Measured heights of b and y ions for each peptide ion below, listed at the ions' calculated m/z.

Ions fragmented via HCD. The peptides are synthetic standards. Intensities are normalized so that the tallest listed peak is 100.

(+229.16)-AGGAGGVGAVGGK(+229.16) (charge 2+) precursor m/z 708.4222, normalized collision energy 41
• 301.207 → 56 <b1>
• 358.229 → 32 <b2>
• 359.226 → 4 <y6²⁺>
• 376.276 → 39 <y1>
• 415.250 → 39 <b3>
• 433.297 → 29 <y2>
• 486.287 → 34 <b4>
• 490.319 → 100 <y3>
• 543.309 → 26 <b5>
• 589.387 → 39 <y4>
• 600.330 → 56 <b6>
• 660.424 → 16 <y5>
• 699.399 → 36 <b7>
• 717.446 → 53 <y6>
• 756.420 → 43 <b8>
• 816.514 → 10 <y7>
• 827.457 → 52 <b9>
• 873.536 → 10 <y8>
• 926.526 → 18 <b10>
• 930.557 → 15 <y9>
• 983.547 → 7 <b11>
• 1001.594 → 4 <y10>
• 1040.569 → 4 <b12>
• 1058.616 → 9 <y11>
• 1115.637 → 13 <y12>

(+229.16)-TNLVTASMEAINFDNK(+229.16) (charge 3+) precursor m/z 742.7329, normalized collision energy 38
• 376.276 → 41 <y1>
• 445.261 → 16 <b2>
• 490.319 → 70 <y2>
• 558.345 → 54 <b3>
• 605.346 → 73 <y3>
• 657.413 → 100 <b4>
• 752.414 → 41 <y4>
• 758.461 → 45 <b5>
• 829.498 → 39 <b6>
• 866.457 → 61 <y5>
• 916.530 → 63 <b7>
• 979.541 → 14 <y6>
• 1047.571 → 12 <b8>
• 1176.613 → 25 <b9>
• 1247.650 → 23 <b10>

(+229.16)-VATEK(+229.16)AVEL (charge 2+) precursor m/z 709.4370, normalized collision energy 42
• 132.102 → 2 <y1>
• 329.239 → 100 <b1>
• 400.276 → 54 <b2>
• 494.316 → 48 <b5²⁺>
• 501.323 → 29 <b3>
• 529.834 → 68 <b6²⁺>
• 579.368 → 31 <b7²⁺>
• 630.366 → 46 <b4>
• 643.890 → 20 <b8²⁺>
• 788.508 → 15 <y5>
• 917.551 → 6 <y6>
• 987.624 → 2 <b5>
• 1018.598 → 8 <y7>
• 1089.635 → 14 <y8>

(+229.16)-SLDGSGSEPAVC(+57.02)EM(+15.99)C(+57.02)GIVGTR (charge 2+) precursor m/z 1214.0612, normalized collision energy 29
• 175.119 → 9 <y1>
• 317.202 → 11 <b1>
• 333.188 → 13 <y3>
• 430.286 → 14 <b2>
• 432.257 → 8 <y4>
• 545.313 → 100 <b3>
• 602.335 → 10 <b4>
• 689.367 → 10 <b5>
• 733.333 → 2 <y13²⁺>
• 746.388 → 8 <b6>
• 762.393 → 6 <y7>
• 833.420 → 13 <b7>
• 909.428 → 6 <y8>
• 962.463 → 66 <b8>
• 1038.471 → 3 <y9>
• 1059.516 → 4 <b9>
• 1130.553 → 15 <b10>
• 1198.501 → 10 <y10>
• 1229.621 → 22 <b11>
• 1297.570 → 4 <y11>
• 1389.652 → 6 <b12>
• 1465.660 → 28 <y13>
• 1518.694 → 8 <b13>
• 1594.702 → 2 <y14>
• 1665.730 → 2 <b14>
• 1738.756 → 3 <y16>
• 1825.760 → 2 <b15>
• 1882.782 → 19 <b16>
• 1995.866 → 2 <b17>

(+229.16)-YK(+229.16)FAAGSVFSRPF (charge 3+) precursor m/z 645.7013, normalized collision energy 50
• 166.086 → 7 <y1>
• 210.124 → 2 <y3²⁺>
• 263.139 → 100 <y2>
• 375.749 → 26 <b2²⁺>
• 393.234 → 38 <b1>
• 419.240 → 10 <y3>
• 449.284 → 23 <b3²⁺>
• 484.802 → 36 <b4²⁺>
• 506.272 → 10 <y4>
• 520.321 → 26 <b5²⁺>
• 548.831 → 45 <b6²⁺>
• 592.347 → 42 <b7²⁺>
• 641.882 → 2 <b8²⁺>
• 653.341 → 7 <y5>
• 750.491 → 4 <b2>
• 752.409 → 2 <y6>
• 839.441 → 2 <y7>
• 885.509 → 2 <b12²⁺>
• 896.462 → 6 <y8>
• 967.500 → 5 <y9>
• 1038.537 → 8 <y10>
• 1096.656 → 4 <b6>
• 1183.688 → 2 <b7>
• 1185.605 → 4 <y11>

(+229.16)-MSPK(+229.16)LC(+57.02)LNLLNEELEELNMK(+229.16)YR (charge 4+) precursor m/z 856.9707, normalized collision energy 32
• 175.119 → 43 <y1>
• 361.211 → 33 <b1>
• 413.744 → 13 <y4²⁺>
• 448.243 → 17 <b2>
• 451.780 → 27 <b4²⁺>
• 508.322 → 53 <b5²⁺>
• 527.307 → 53 <y6²⁺>
• 588.338 → 60 <b6²⁺>
• 591.829 → 50 <y7²⁺>
• 644.880 → 43 <b7²⁺>
• 701.901 → 87 <b8²⁺>
• 712.892 → 47 <y9²⁺>
• 758.443 → 100 <b9²⁺>
• 777.413 → 50 <y10²⁺>
• 814.985 → 70 <b10²⁺>
• 872.007 → 37 <b11²⁺>
• 898.956 → 63 <y12²⁺>
• 936.528 → 50 <b12²⁺>
• 955.498 → 67 <y13²⁺>
• 993.213 → 43 <y20³⁺>
• 1001.049 → 73 <b13²⁺>
• 1012.040 → 43 <y14²⁺>
• 1022.224 → 53 <y21³⁺>
• 1057.591 → 30 <b14²⁺>
• 1069.062 → 40 <y15²⁺>
• 1084.255 → 53 <b21³⁺>
• 1122.113 → 30 <b15²⁺>
• 1125.604 → 23 <y16²⁺>
• 1186.634 → 43 <b16²⁺>
• 1205.619 → 47 <y17²⁺>

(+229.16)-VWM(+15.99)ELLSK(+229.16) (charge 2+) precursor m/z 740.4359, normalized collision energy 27
• 329.239 → 100 <b1>
• 376.276 → 28 <y1>
• 463.308 → 49 <y2>
• 515.318 → 24 <b2>
• 576.392 → 23 <y3>
• 662.353 → 12 <b3>
• 689.476 → 27 <y4>
• 791.396 → 13 <b4>
• 818.518 → 18 <y5>
• 904.480 → 11 <b5>
• 965.554 → 11 <y6>
• 1017.564 → 16 <b6>
• 1151.633 → 25 <y7>

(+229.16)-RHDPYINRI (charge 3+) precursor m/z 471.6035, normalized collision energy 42
• 193.639 → 4 <b1²⁺>
• 262.169 → 9 <b2²⁺>
• 288.203 → 2 <y2>
• 319.682 → 100 <b3²⁺>
• 386.271 → 13 <b1>
• 402.246 → 12 <y3>
• 449.740 → 7 <b5²⁺>
• 515.330 → 8 <y4>
• 523.330 → 2 <b2>
• 563.304 → 2 <b7²⁺>
• 638.357 → 4 <b3>
• 678.393 → 5 <y5>
• 775.446 → 25 <y6>

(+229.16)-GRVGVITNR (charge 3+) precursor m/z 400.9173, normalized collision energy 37
• 175.119 → 100 <y1>
• 222.150 → 23 <b2²⁺>
• 252.150 → 2 <y4²⁺>
• 287.192 → 5 <b1>
• 289.162 → 9 <y2>
• 300.195 → 12 <b4²⁺>
• 349.729 → 27 <b5²⁺>
• 390.210 → 76 <y3>
• 406.271 → 16 <b6²⁺>
• 443.293 → 7 <b2>
• 456.795 → 14 <b7²⁺>
• 503.294 → 82 <y4>
• 513.817 → 18 <b8²⁺>
• 602.362 → 19 <y5>
• 659.383 → 50 <y6>
• 698.451 → 8 <b5>
• 758.452 → 24 <y7>

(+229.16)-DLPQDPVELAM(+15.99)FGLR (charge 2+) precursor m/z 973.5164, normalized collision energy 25
• 345.197 → 22 <b1>
• 458.281 → 48 <b2>
• 683.393 → 4 <b4>
• 744.879 → 4 <y13²⁺>
• 798.419 → 100 <b5>
• 823.449 → 4 <y7>
• 1123.583 → 4 <b8>
• 1148.613 → 61 <y10>
• 1488.752 → 22 <y13>
• 1601.808 → 4 <b12>

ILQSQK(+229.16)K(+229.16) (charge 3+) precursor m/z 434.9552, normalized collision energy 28
• 227.175 → 10 <b2>
• 367.270 → 11 <y2²⁺>
• 376.276 → 13 <y1>
• 431.300 → 12 <y3²⁺>
• 474.816 → 59 <y4²⁺>
• 538.845 → 100 <y5²⁺>
• 595.387 → 17 <y6²⁺>

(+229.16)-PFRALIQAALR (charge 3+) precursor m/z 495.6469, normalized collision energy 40
• 175.119 → 100 <y1>
• 288.203 → 6 <y2>
• 315.700 → 26 <b3²⁺>
• 351.218 → 8 <b4²⁺>
• 359.240 → 11 <y3>
• 407.760 → 17 <b5²⁺>
• 430.277 → 42 <y4>
• 464.303 → 25 <b6²⁺>
• 474.291 → 17 <b2>
• 506.325 → 5 <y9²⁺>
• 528.332 → 81 <b7²⁺>
• 558.336 → 60 <y5>
• 563.850 → 81 <b8²⁺>
• 599.369 → 52 <b9²⁺>
• 671.420 → 41 <y6>
• 784.504 → 17 <y7>
• 814.514 → 4 <b5>
• 855.541 → 28 <y8>
• 927.598 → 3 <b6>
• 1126.693 → 4 <b8>

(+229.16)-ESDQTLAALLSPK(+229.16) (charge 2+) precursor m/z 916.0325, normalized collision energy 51
• 359.213 → 35 <b1>
• 376.276 → 27 <y1>
• 446.245 → 17 <b2>
• 473.328 → 31 <y2>
• 560.361 → 5 <y3>
• 561.272 → 100 <b3>
• 673.445 → 2 <y4>
• 689.330 → 39 <b4>
• 790.378 → 38 <b5>
• 903.462 → 18 <b6>
• 974.499 → 13 <b7>
• 1045.536 → 3 <b8>